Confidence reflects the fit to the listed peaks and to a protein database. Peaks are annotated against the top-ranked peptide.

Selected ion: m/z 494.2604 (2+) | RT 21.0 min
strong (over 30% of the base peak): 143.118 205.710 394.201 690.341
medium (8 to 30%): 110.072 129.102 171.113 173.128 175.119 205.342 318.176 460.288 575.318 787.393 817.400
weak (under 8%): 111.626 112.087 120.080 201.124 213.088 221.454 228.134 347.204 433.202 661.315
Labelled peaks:
318.176 y(3)+ +GNK
433.202 y(4)+ +D
661.315 y(6)+ +DL
817.400 y(8)+ +GV
171.113 b(2)+ +VA
228.134 b(3)+ +G
129.102 y(1)-H2O+
143.118 a(2)+
Putative peptide: VAGVDLDGNK [very high, 99%]
Molecular formula: C41H70N12O16
Calculated mass: 986.5033 Da
Mass error: +3.0 ppm
Share of listed intensity explained: 23%
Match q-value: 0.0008
Source protein: Small ribosomal subunit protein uS13 (rps13, Q8U0E2)
Order not fixed by the main ion series: V1-A2, D5-L6, G8-K10

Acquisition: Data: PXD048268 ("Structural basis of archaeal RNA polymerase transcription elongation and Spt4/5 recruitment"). In terms of species, the sample is from Pyrococcus furiosus. Sample conditions: material: His-tag affinity eluate from cell lysate; genotype: His-tagged rpoD (RNA polymerase subunit D); treatment: pulldown bait: His-tagged RNA polymerase; time: 12 hours growth; medium: half-strength SME with yeast extract, peptone, pyruvate; setting: 95 °C, anaerobic. Peptides were generated by digestion with trypsin. Analysis was carried out on Q Exactive HF.